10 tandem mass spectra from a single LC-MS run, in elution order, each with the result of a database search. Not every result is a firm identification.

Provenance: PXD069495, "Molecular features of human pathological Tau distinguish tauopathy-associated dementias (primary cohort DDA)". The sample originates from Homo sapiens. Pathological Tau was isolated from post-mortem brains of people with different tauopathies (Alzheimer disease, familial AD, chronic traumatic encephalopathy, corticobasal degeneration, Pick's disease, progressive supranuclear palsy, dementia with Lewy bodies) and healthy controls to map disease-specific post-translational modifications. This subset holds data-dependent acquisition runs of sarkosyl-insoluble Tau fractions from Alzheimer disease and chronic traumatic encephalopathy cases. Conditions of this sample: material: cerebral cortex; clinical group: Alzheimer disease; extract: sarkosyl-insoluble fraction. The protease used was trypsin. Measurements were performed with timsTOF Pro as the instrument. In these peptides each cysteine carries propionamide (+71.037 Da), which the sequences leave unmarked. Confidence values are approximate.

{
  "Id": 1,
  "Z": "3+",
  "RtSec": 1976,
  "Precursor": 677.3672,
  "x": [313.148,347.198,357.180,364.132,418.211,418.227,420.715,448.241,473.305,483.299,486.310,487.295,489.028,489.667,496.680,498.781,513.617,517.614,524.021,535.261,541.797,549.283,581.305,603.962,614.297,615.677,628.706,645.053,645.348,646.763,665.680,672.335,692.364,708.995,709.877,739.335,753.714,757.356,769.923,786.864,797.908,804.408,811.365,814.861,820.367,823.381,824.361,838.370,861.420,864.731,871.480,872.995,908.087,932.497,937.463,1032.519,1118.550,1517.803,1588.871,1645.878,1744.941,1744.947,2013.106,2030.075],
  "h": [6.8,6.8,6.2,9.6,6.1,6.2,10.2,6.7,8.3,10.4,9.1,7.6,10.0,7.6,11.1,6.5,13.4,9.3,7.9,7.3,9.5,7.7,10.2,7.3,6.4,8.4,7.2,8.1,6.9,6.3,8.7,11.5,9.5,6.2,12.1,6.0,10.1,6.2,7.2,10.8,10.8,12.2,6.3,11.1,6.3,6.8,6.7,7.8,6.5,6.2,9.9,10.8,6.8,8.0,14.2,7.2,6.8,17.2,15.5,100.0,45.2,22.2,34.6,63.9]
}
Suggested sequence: EGVVGAVEKTKQGVTEAAEK
How sure: 99%
Runners-up: none found
Share of listed intensity explained: 38%
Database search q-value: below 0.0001
Source protein: Gamma-synuclein (SNCG, O76070)
Location: 13-32
Measured neutral mass: 2029.080 Da
Residues whose order the peaks leave open: E1-V3, T10-Q12, G13-E16, A18-K20
Fragment assignments: 347.198 y3, 418.227 y4, 804.408 y8, 581.305 y11(2+), 645.348 y12(2+), 709.877 y13(2+), 1517.803 y14, 1588.871 y15, 1645.878 y16, 1744.941 y17, 2030.075 p

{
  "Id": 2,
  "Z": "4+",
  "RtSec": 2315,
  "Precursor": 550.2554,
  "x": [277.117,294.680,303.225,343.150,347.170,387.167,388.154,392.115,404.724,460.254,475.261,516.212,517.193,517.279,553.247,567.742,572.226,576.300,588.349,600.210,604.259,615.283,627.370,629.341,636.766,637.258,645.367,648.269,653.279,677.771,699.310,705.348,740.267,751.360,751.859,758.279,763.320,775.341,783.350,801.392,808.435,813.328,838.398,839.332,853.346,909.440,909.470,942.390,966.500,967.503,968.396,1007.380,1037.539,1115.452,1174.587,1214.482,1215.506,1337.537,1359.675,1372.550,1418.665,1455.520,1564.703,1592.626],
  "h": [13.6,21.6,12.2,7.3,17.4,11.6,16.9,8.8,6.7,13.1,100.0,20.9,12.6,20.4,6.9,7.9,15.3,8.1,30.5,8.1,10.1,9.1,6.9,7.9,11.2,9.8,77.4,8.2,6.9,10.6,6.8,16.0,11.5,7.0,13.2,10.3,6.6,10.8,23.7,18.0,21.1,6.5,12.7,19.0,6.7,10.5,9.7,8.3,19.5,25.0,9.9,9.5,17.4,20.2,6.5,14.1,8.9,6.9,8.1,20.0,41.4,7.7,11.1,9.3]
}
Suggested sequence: QEFEVM[+15.9949]EDHAGTYGLGDRK
How sure: 99%
Runners-up: none found
Share of listed intensity explained: 57%
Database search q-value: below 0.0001
Source protein: Microtubule-associated protein tau (MAPT, P10636)
Location: 6-24
Measured neutral mass: 2196.992 Da
Residues whose order the peaks leave open: Q1-V5, E7-D8, G16-K19
Fragment assignments: 475.261 y4, 588.349 y5, 294.680 y5(2+), 645.367 y6, 808.435 y7, 404.724 y7(2+), 909.470 y8, 966.500 y9, 1037.539 y10, 1174.587 y11, 1418.665 y13, 783.350 y14(2+), 751.360 y14-CH4SO(2+), 387.167 b3-H2O, 388.154 b3-NH3, 516.212 b4-H2O, 517.193 b4-NH3, 615.283 b5-H2O, 1007.380 b8-NH3, 572.226 b9-H2O(2+), 1214.482 b10-H2O, 1372.550 b12-H2O, 1592.626 b14-H2O, 853.346 b15-H2O(2+), 277.117 EF internal, 392.115 M[+15.9949]ED internal

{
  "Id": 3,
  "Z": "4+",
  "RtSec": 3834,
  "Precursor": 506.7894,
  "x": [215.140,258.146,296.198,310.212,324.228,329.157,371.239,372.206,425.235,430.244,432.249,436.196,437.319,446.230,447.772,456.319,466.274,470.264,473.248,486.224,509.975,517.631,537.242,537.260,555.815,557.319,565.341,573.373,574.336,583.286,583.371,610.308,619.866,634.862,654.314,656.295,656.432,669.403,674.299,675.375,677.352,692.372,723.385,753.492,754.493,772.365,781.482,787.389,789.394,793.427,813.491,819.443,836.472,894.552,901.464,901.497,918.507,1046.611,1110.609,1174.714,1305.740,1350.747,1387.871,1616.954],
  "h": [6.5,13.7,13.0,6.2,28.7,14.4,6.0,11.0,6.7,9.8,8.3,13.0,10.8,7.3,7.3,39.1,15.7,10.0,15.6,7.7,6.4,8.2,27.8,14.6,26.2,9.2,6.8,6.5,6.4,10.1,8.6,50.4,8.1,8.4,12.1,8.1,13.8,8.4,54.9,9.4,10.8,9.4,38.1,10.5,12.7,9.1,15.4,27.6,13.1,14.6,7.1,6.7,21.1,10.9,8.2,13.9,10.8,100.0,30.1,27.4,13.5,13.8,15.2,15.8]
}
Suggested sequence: TEILSLEKPLLLHTGM[+15.9949]GR
How sure: 90%
Runners-up: none found
Share of listed intensity explained: 48%
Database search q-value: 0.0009
Source protein: NIF3-like protein 1 (NIF3L1, Q9GZT8)
Location: 235-252
Measured neutral mass: 2023.128 Da
Residues whose order the peaks leave open: T1-E7, P9-L11, G15-R18
Fragment assignments: 436.196 y4, 537.242 y5, 674.299 y6, 787.389 y7, 1110.609 y10, 555.815 y10(2+), 619.866 y11(2+), 473.248 y5-CH4SO, 610.308 y6-CH4SO, 656.295 y6-H2O, 723.385 y7-CH4SO, 836.472 y8-CH4SO, 1046.611 y10-CH4SO, 1350.747 y12-NH3, 675.375 y12-H2O(2+), 1616.954 y15-CH4SO, 324.228 PLL internal

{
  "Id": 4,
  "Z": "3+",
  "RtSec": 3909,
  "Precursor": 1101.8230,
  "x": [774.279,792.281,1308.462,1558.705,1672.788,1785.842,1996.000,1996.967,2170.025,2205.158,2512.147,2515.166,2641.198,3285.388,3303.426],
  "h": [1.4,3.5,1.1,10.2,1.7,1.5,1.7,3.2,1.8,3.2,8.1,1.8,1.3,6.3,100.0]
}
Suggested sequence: GTSEDCQPCACPLNIPSNNFSPTCHLDR
How sure: 60%
Runners-up: none found
Measured neutral mass: 3302.447 Da
Fragment assignments: 1558.705 y13, 1785.842 y15, 2170.025 y18, 2512.147 y21, 792.281 b7, 1308.462 b11, 774.279 b7-H2O, 3303.426 p

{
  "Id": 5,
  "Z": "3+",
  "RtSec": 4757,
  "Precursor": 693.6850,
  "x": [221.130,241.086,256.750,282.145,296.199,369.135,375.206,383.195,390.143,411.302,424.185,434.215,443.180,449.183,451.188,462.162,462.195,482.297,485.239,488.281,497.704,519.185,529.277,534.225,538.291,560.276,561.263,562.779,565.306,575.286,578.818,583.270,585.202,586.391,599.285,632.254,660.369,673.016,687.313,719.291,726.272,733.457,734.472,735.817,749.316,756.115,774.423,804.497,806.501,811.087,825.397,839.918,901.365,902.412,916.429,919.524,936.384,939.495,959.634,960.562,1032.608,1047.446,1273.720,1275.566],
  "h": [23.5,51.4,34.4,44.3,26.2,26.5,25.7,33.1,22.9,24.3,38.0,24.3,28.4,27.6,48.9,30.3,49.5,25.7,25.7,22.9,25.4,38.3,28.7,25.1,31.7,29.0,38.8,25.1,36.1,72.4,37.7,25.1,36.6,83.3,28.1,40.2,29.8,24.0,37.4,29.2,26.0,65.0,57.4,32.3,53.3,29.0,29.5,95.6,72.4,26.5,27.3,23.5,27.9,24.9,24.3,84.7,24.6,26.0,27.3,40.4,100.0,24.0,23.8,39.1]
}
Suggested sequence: EAVTSCQEQLDAFQVLVK
How sure: 90%
Runners-up: none found
Share of listed intensity explained: 31%
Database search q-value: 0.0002
Source protein: Dystonin (DST, Q03001)
Location: 4365-4382
Measured neutral mass: 2078.033 Da
Residues whose order the peaks leave open: E1-T4, S5-Q9, Q14-K18
Fragment assignments: 586.391 y5, 733.457 y6, 804.497 y7, 919.524 y8, 1032.608 y9, 839.918 y14(2+), 1047.446 b9, 1275.566 b11, 282.145 b3-H2O, 383.195 b4-H2O, 901.365 b8-H2O, 390.143 SCQ internal, 462.195 DAFQ internal, 519.185 SCQE internal

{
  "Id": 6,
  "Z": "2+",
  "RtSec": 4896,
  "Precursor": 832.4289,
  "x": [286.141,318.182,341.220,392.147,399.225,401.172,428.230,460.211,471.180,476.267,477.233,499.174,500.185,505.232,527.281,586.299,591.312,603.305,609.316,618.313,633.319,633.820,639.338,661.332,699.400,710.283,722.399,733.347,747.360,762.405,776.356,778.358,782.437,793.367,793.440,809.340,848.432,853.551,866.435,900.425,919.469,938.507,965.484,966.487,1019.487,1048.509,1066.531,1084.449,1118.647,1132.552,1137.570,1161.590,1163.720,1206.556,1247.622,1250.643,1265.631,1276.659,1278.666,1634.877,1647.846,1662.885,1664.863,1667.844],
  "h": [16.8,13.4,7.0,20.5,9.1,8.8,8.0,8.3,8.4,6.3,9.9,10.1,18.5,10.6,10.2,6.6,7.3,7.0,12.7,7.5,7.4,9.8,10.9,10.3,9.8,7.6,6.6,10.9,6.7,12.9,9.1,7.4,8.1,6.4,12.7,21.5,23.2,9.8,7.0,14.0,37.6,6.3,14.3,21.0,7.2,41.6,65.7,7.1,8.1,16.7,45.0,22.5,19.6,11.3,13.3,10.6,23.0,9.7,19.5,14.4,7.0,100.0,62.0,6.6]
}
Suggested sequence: ADVIQATGDAICIFR
How sure: 99%
Runners-up: none found
Share of listed intensity explained: 25%
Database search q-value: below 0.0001
Source protein: FACT complex subunit SSRP1 (SSRP1, Q08945)
Location: 189-203
Measured neutral mass: 1662.843 Da
Residues whose order the peaks leave open: A1-V3, G8-D9, C12-R15
Fragment assignments: 609.316 y4, 722.399 y5, 793.440 y6, 965.484 y8, 1066.531 y9, 1137.570 y10, 1265.631 y11, 633.319 y11(2+), 286.141 b3, 399.225 b4, 527.281 b5, 1247.622 y11-H2O, 341.220 VIQ internal, 633.820 y11(2+)+i

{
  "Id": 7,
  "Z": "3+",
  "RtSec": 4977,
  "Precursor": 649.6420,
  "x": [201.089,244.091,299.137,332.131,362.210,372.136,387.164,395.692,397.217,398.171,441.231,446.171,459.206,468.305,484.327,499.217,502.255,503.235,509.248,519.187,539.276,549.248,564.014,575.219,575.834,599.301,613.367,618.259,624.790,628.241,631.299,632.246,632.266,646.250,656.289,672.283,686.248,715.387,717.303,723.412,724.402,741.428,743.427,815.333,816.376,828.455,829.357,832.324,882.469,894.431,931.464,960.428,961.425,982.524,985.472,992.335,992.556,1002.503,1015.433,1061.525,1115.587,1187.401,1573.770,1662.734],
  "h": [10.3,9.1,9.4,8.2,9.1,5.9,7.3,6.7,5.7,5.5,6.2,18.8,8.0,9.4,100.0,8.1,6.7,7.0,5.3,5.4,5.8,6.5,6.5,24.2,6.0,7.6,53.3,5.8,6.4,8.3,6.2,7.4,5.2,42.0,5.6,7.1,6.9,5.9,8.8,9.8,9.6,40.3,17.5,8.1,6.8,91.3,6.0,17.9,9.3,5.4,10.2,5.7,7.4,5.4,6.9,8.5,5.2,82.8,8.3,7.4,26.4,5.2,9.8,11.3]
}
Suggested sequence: DAGMAEAWLCSQEPLVR
How sure: 99%
Runners-up: none found
Share of listed intensity explained: 63%
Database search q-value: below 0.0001
Source protein: Spectrin beta chain, non-erythrocytic 2 (SPTBN2, O15020)
Location: 2021-2037
Measured neutral mass: 1945.904 Da
Residues whose order the peaks leave open: D1-G3, M4-A5, P14-R17
Fragment assignments: 484.327 y4, 613.367 y5, 741.428 y6, 828.455 y7, 1002.503 y8, 1115.587 y9, 244.091 b3, 446.171 b5, 575.219 b6, 646.250 b7, 832.324 b8, 723.412 y6-H2O, 724.402 y6-NH3, 362.210 y6-H2O(2+), 985.472 y8-NH3, 628.241 b7-H2O, 618.259 a7, 387.164 EAW internal, 519.187 CSQE internal

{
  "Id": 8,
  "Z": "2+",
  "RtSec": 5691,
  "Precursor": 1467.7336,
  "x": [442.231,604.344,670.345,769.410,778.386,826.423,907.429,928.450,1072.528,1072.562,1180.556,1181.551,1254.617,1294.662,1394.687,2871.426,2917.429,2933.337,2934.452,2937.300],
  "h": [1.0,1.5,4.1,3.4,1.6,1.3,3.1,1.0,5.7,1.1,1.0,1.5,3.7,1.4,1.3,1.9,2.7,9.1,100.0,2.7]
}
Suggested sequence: VAEQLEVGM[+15.9949]VGVNEGLISSVECPFGGVK
How sure: 90%
Runners-up: none found
Share of listed intensity explained: 82%
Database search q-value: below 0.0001
Source protein: Succinate-semialdehyde dehydrogenase, mitochondrial (ALDH5A1, P51649)
Location: 481-508
Measured neutral mass: 2933.453 Da
Residues whose order the peaks leave open: V1-E6, M9-V10, G11-I17, S18-V20, P23-K28
Fragment assignments: 604.344 y6, 778.386 y7, 907.429 y8, 1180.556 y11, 670.345 b6, 769.410 b7, 826.423 b8, 1072.528 b10, 2934.452 p

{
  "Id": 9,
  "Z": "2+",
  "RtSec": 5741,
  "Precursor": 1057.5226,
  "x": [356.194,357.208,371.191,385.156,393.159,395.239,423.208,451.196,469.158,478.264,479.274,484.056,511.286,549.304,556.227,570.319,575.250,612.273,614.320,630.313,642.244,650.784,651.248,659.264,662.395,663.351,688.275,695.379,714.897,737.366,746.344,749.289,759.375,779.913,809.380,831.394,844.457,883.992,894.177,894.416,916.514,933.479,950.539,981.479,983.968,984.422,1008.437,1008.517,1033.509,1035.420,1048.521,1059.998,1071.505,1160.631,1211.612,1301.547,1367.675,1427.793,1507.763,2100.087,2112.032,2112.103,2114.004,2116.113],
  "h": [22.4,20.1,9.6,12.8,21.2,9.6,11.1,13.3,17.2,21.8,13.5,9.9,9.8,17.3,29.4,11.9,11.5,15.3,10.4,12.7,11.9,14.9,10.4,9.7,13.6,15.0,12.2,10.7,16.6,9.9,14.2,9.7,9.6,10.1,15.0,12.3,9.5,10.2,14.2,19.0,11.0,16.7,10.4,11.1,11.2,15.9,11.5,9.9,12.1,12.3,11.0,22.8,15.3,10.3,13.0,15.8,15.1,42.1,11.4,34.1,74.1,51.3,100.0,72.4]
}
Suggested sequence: AFCYMPAGDAQLLLAPSFK
How sure: 90%
Runners-up: none found
Share of listed intensity explained: 14%
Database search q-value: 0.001
Source protein: Leucine-rich repeat LGI family member 3 (LGI3, Q8N145)
Location: 515-533
Measured neutral mass: 2113.031 Da
Residues whose order the peaks leave open: A1-C3, P6-L13, P16-K19
Fragment assignments: 478.264 y4, 549.304 y5, 662.395 y6, 1427.793 y14, 779.913 y15(2+), 393.159 b3, 556.227 b4, 1048.521 p-H2O(2+)

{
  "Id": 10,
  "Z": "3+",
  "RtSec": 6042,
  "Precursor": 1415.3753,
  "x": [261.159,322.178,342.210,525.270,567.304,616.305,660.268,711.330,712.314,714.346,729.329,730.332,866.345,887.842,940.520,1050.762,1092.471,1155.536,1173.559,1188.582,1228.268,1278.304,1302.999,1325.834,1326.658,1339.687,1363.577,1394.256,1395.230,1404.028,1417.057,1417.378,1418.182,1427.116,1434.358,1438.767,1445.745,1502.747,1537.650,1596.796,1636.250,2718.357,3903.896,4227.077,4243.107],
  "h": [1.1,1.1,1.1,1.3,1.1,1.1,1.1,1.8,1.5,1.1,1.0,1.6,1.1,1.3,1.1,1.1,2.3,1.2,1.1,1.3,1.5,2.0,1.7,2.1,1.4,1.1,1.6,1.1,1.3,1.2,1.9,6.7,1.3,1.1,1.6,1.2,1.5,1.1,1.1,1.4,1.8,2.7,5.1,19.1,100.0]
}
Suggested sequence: DLIADSNPM[+15.9949]VVANAVAALSEISESHPNSNLLDLNPQNINK
How sure: 60%
Runners-up: none found
Measured neutral mass: 4243.104 Da
Fragment assignments: 261.159 y2, 940.520 y8, 1188.582 y21(2+), 2718.357 y25, 729.329 b7, 711.330 b7-H2O, 712.314 b7-NH3